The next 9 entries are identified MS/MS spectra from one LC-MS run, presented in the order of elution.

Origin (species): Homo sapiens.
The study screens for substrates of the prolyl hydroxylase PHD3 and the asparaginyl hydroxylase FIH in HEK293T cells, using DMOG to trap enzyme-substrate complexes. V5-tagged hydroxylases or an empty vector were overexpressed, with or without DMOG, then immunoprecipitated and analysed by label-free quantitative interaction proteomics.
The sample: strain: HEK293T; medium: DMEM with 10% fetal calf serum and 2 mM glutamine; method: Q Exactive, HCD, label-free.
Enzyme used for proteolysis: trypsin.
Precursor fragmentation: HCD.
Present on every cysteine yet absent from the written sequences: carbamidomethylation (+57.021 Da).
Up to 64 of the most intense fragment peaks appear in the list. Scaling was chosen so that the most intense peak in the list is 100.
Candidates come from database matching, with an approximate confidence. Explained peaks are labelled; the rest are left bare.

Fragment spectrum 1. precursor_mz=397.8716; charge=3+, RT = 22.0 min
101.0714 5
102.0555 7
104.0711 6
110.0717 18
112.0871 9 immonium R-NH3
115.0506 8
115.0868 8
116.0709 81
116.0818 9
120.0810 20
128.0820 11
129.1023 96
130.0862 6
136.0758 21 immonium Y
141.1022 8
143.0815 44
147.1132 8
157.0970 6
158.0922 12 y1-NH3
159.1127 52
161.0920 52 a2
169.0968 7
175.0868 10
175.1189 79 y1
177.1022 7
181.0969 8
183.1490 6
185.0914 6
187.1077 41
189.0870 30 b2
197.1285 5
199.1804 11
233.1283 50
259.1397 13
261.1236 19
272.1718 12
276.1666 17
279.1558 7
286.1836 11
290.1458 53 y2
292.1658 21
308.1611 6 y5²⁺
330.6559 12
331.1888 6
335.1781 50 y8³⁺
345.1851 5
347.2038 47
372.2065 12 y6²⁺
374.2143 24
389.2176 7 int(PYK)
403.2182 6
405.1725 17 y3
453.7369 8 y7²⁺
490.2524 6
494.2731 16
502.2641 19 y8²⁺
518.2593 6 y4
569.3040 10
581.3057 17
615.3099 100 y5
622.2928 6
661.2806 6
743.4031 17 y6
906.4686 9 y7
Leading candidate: STPYKPIDDR
Reliability: high, 99%

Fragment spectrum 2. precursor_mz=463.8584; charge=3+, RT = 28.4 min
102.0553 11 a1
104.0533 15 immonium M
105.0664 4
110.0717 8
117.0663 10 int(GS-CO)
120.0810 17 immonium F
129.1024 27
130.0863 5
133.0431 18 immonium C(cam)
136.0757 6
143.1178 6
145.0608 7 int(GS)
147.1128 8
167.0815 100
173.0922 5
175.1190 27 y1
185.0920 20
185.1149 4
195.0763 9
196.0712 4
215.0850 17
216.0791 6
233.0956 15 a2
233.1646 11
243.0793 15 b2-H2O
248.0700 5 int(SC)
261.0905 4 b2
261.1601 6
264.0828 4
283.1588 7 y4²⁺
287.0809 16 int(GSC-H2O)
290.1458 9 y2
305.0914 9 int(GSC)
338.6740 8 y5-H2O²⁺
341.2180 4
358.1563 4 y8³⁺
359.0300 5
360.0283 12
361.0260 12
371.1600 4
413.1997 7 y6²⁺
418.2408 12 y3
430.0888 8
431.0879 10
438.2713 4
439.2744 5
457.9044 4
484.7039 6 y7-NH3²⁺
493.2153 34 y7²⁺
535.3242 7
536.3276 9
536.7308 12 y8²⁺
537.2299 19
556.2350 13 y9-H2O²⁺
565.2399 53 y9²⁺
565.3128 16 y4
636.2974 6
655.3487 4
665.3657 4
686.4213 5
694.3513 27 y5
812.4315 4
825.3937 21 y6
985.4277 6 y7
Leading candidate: EMGSCMEFKDR
Reliability: high, 99%

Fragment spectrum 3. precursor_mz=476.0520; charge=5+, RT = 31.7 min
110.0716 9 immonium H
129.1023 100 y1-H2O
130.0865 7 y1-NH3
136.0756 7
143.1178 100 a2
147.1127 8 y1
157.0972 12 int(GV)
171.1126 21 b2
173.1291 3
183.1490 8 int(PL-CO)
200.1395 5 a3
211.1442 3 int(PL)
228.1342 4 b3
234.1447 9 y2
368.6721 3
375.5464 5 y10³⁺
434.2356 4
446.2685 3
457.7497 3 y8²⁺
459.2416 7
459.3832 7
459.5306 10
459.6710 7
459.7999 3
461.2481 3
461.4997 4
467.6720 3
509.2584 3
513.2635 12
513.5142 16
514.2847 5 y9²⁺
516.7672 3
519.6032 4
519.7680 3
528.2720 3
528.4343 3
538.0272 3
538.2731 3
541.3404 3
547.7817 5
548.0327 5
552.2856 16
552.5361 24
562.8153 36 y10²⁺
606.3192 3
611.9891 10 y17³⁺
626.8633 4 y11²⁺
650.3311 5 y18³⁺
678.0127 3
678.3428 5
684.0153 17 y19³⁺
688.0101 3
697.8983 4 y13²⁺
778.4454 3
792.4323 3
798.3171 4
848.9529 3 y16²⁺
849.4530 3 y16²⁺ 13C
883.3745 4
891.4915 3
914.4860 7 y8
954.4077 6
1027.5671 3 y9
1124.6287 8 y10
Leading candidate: GLGVTDHNGMAAKPLGCRPPISK
Reliability: high, 99%

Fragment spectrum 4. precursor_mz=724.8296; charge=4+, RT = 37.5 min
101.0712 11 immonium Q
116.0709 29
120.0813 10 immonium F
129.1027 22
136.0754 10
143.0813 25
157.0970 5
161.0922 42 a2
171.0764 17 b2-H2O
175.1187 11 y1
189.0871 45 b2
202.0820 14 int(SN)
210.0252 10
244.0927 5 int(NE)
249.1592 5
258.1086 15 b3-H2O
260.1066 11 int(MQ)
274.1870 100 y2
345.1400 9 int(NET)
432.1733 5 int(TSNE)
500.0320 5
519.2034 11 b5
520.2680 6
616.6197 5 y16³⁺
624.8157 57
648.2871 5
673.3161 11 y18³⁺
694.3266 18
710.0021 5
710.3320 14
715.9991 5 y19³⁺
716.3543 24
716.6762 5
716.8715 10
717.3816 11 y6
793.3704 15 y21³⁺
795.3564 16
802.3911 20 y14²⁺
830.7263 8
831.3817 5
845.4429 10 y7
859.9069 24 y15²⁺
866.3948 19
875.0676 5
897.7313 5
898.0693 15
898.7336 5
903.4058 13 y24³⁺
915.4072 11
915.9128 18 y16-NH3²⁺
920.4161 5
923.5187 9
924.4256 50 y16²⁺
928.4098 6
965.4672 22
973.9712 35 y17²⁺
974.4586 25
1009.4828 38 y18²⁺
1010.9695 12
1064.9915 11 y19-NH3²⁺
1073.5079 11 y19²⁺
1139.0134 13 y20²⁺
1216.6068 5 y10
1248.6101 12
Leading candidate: STSNETMQAVEDGDSKSHFQQSLDVR
Reliability: high, 99%

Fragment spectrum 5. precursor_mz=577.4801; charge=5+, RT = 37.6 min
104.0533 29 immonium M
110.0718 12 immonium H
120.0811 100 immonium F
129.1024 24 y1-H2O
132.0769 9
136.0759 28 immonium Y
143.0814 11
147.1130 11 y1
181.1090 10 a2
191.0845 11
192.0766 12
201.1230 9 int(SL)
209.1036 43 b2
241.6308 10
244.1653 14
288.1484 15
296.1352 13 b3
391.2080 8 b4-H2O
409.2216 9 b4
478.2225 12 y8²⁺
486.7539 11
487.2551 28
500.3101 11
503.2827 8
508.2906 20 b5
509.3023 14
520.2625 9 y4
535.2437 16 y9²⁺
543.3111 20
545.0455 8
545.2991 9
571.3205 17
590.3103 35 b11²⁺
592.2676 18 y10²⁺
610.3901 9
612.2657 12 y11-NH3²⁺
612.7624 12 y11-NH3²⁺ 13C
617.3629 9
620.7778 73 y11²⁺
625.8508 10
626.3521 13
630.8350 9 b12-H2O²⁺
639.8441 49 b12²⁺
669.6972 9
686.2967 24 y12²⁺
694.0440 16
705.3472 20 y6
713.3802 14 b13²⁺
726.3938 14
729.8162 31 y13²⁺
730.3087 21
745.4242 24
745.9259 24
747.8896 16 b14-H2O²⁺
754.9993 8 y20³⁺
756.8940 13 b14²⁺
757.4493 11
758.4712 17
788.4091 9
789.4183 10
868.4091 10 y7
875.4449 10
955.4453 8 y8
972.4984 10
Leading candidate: AHSLVLTDREGVFSMGNNSYGQCGRK
Reliability: high, 99%

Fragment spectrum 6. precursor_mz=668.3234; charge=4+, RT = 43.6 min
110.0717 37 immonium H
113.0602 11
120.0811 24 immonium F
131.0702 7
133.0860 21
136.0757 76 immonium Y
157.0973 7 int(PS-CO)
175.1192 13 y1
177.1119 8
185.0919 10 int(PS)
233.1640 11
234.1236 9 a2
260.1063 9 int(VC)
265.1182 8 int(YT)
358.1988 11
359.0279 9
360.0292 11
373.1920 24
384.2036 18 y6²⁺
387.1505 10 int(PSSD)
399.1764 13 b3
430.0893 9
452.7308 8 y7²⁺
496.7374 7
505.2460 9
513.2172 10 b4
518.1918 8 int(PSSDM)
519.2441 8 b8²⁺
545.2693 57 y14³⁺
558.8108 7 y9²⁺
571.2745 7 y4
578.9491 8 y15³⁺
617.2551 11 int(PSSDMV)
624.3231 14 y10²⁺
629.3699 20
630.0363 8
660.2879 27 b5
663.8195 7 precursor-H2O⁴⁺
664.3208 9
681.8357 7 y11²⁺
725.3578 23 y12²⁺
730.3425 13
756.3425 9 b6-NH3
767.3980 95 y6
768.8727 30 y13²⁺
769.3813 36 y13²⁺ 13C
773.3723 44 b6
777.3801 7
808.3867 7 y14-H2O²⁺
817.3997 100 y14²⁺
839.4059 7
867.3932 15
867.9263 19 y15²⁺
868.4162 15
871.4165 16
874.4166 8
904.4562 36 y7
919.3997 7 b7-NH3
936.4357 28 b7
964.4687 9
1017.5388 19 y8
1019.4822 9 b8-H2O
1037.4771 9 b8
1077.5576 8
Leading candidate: NFHNFLYTPSSDMVLHPVCHVR
Reliability: high, 99%

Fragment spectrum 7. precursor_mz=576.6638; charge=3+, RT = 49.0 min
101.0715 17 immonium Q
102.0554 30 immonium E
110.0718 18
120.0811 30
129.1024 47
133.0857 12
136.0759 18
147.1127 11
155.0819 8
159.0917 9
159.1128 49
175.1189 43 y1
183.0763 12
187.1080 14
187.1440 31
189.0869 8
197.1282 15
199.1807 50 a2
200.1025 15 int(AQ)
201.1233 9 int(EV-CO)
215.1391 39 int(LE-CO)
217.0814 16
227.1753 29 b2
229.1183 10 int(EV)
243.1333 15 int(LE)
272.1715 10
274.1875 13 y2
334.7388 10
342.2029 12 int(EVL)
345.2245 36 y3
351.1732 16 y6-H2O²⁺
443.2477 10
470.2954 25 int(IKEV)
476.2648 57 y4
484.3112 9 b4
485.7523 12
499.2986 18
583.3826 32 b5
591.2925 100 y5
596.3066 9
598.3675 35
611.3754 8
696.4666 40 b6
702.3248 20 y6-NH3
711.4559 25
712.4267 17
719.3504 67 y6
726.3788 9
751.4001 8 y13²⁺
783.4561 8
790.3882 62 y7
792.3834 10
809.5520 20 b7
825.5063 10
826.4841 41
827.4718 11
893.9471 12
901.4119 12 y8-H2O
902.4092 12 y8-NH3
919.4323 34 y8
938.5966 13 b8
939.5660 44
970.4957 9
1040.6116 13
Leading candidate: IIKEVLLEAQDMAVR
Reliability: high, 99%

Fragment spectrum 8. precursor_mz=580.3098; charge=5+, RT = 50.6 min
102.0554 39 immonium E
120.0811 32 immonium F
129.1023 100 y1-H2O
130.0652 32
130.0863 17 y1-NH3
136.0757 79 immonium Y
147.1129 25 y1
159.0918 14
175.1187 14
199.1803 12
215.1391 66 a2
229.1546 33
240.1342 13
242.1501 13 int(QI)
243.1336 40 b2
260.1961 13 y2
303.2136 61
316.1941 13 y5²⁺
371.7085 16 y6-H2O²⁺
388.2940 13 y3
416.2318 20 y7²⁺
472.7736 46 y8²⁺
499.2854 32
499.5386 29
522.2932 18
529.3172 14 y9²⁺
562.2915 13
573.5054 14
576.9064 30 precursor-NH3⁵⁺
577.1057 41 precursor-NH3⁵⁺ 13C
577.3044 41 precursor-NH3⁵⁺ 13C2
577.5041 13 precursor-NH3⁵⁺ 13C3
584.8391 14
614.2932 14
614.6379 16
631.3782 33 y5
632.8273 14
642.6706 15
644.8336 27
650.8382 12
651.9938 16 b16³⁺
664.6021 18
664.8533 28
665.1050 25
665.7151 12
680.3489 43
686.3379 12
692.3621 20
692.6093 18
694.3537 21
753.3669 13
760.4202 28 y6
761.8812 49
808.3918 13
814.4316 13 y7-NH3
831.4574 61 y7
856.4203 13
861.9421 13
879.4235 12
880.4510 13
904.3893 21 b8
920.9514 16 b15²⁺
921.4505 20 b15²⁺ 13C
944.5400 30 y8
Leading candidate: LEKDDSTDFKKLYEQILAENEKLK
Reliability: fairly high, 90%

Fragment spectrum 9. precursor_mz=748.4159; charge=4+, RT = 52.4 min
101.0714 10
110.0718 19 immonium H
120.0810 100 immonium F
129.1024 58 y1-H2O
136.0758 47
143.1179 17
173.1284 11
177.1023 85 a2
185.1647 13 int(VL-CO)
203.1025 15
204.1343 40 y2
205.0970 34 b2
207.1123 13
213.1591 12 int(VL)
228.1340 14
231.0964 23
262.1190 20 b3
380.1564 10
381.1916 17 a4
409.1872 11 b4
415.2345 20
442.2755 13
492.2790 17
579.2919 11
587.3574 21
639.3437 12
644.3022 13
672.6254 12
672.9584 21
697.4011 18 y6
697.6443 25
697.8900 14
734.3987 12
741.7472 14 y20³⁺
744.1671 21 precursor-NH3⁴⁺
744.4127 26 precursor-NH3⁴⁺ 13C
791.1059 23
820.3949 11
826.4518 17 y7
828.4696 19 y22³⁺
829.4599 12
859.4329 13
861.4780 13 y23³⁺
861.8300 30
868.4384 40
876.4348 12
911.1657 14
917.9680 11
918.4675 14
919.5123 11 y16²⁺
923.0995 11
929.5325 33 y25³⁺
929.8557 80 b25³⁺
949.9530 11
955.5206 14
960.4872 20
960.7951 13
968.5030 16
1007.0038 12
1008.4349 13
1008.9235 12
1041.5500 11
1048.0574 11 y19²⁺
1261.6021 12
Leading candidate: GFGFVLFKDAASVDKVLELKEHKLDGK
Reliability: fairly high, 90%